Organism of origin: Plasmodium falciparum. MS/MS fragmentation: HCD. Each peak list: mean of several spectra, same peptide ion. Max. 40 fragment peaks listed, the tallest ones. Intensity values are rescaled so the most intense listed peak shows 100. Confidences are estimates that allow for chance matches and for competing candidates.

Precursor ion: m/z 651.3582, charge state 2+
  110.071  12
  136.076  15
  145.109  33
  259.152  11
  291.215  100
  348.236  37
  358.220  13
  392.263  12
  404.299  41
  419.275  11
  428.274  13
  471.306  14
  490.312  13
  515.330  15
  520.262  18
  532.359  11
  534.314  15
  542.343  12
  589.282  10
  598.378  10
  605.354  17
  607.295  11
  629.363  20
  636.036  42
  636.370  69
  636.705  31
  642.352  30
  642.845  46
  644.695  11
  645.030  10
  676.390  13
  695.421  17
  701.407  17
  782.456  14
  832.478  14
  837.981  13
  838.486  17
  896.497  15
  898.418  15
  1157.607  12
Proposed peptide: (itraq4)-NFNSYQIK(itraq4)
Match confidence: secure, 99%
Formula: C54[13C]6H92N14[15N]2O16
Explained intensity: 47%
Matched peaks: Y immonium (136.08); cleaved tag (145.11); b1 (259.15); y1 (291.22); y2 (404.30); y3-NH3 (515.33); b3 (520.26); y3 (532.36); b4-H2O (589.28); b4 (607.30); parent-H2O++ (642.35); parent-NH3++ (642.85); y4 (695.42); y5 (782.46); y6 (896.50); b6 (898.42)